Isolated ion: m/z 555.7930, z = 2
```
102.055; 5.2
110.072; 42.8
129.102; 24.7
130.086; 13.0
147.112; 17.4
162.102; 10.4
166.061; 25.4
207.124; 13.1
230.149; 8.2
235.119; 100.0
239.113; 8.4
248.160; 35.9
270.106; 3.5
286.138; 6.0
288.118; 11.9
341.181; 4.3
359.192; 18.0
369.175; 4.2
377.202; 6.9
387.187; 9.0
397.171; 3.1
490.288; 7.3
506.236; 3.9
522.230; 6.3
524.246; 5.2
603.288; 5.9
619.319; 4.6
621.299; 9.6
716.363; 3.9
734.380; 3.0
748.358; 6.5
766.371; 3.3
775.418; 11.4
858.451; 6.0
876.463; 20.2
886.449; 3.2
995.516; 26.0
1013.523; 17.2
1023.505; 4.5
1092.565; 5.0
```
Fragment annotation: 102.055 imm(E) | 110.072 imm(H) | 129.102 y1-H2O | 130.086 y1-NH3 | 147.112 y1 | 207.124 a2 | 230.149 y2-H2O | 235.119 b2 | 239.113 internal HT | 248.160 y2 | 270.106 internal TGE-H2O | 286.138 internal GEV | 288.118 internal TGE | 359.192 y3-H2O | 377.202 y3 | 387.187 internal TGEV | 490.288 y4 | 522.230 b5 | 603.288 b6-H2O | 621.299 b6 | 734.380 b7 | 775.418 y7 | 858.451 y8-H2O | 876.463 y8 | 995.516 y9-H2O | 1013.523 y9
Top hit: PHTGEVIETK
Confidence in the match: 0.99
Alternative assignments: -
Mods: none
Monoisotopic mass: 1109.5717 Da
Cleavages seen: 8 of 9
From protein: MvaT (mvaT, Q9HW86)
Protein positions: 88-97
Organism: Pseudomonas aeruginosa
Precursor neutral mass: 1109.571 Da
Peptide ends: one end was not made by the enzyme
Residues whose order the peaks leave open: G4-E5

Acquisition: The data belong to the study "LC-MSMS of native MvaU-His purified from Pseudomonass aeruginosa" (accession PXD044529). The sample is from Pseudomonas aeruginosa PAO1. The sample: strain: MPAO1 mvaU-His; material: purified MvaU-His protein (gel band). The digesting enzyme was trypsin. The instrument was Q Exactive.